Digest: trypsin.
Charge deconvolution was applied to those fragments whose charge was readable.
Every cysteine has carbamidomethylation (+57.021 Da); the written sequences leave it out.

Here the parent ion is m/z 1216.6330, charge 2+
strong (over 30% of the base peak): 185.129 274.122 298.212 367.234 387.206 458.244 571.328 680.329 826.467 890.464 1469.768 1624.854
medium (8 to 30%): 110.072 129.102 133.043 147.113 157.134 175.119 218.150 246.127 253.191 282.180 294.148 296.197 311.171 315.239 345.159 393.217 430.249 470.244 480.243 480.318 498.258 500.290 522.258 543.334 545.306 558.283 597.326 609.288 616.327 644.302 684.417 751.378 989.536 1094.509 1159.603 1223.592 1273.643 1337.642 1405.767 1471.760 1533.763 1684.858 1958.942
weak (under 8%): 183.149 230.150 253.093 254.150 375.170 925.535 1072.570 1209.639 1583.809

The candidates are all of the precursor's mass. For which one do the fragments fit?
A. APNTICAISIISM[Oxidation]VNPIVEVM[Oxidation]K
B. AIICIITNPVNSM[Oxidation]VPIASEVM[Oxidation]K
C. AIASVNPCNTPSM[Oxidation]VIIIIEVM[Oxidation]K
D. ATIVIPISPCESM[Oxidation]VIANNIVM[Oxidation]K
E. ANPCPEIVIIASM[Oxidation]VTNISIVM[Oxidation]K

B, that is, AIICIITNPVNSM[Oxidation]VPIASEVM[Oxidation]K. Ion types: b and y; matched: 4 for A, 16 for B, 7 for C, 3 for D and 3 for E.

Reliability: 0.99
Assigned peaks:
- y1-H2O, 129.10
- imm. C(cam), 133.04
- y1, 147.11
- a2, 157.13
- b2, 185.13
- y2-CH4SO, 230.15
- int. PIA, 282.18
- y2, 294.15
- b3, 298.21
- int. NPV, 311.17
- int. IIC, 387.21
- y3, 393.22
- a4, 430.25
- b4, 458.24
- int. PIASE, 498.26
- int. IICI, 500.29
- y4, 522.26
- a5, 543.33
- b5, 571.33
- int. PIASEV, 597.33
- y5, 609.29
- y6-CH4SO, 616.33
- int. PVNSM[Oxidation]V, 644.30
- y6, 680.33
- b6, 684.42
- y8-CH4SO, 826.47
- y8, 890.46
- y9-CH4SO, 925.54
- y9, 989.54
- y10-CH4SO, 1072.57
- y11-CH4SO, 1159.60
- y11, 1223.59
- y12-CH4SO, 1273.64
- y12, 1337.64
- y14-CH4SO, 1469.77
- y14, 1533.76
- y15-CH4SO, 1583.81
- y16-CH4SO, 1684.86